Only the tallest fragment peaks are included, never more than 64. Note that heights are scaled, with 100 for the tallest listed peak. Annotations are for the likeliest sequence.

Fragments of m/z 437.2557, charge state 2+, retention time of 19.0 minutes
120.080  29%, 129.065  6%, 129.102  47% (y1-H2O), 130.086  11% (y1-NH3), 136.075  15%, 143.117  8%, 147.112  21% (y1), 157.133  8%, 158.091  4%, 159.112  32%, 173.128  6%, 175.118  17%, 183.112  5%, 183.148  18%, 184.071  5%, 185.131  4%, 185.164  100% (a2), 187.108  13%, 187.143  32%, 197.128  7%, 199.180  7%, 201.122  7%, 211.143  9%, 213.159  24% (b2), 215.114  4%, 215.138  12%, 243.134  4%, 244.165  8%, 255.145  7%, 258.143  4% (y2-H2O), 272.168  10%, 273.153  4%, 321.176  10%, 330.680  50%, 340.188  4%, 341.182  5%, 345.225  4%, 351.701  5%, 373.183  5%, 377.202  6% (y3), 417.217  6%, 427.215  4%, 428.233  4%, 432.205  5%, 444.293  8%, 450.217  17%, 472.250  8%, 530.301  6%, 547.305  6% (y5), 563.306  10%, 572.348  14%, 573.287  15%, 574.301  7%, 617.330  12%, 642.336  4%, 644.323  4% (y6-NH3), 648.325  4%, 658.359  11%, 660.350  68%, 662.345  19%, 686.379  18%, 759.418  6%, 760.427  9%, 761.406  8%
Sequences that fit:
* LVNGLTEK - 80%
Precursor neutral mass: 872.497 Da

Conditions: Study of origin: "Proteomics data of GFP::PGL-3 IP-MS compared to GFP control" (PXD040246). Derived from Caenorhabditis elegans. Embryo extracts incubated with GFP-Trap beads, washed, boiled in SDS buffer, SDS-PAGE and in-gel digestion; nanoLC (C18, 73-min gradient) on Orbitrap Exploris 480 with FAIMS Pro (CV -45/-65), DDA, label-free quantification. Sample details: material: embryos; treatment: heat stress (26 °C); extract: GFP-Trap immunoprecipitation. Proteolysis was carried out with trypsin. Fragmentation by HCD; spectra measured on Orbitrap Exploris 480.